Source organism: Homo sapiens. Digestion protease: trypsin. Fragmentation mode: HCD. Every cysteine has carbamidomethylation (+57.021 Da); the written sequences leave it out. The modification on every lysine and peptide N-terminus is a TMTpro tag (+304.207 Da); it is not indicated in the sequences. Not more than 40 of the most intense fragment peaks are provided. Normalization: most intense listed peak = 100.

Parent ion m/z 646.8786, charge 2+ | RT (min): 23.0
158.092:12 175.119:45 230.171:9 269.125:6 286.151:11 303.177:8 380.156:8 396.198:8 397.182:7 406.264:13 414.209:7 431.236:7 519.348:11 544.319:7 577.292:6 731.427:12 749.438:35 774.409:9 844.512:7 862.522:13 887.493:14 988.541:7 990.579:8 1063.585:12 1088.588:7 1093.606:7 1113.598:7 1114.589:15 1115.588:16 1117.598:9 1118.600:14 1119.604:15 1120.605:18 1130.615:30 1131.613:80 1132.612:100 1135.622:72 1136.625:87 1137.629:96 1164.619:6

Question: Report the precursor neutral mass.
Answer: Subtract 1.00728 from the m/z and multiply the result by 2: 1291.743 Da.

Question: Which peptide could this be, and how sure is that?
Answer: TLETLQQR, probability 99%

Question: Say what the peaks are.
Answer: 158.092 is y1-NH3, 175.119 is y1, 286.151 is y2-NH3, 303.177 is y2, 406.264 is b1, 414.209 is y3-NH3, 431.236 is y3, 519.348 is b2, 544.319 is y4, 731.427 is b4-H2O, 749.438 is b4, 774.409 is y6, 844.512 is b5-H2O, 862.522 is b5, 887.493 is y7, 990.579 is b6

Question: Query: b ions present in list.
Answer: b1, b2, b4, b5 and b6.

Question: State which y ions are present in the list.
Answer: y1, y2, y3, y4, y6 and y7.

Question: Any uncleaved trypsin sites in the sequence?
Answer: Count: 0.

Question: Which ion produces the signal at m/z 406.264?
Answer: You are looking at b1 at m/z 406.264, which corresponds to the first residue (T), charge 1+.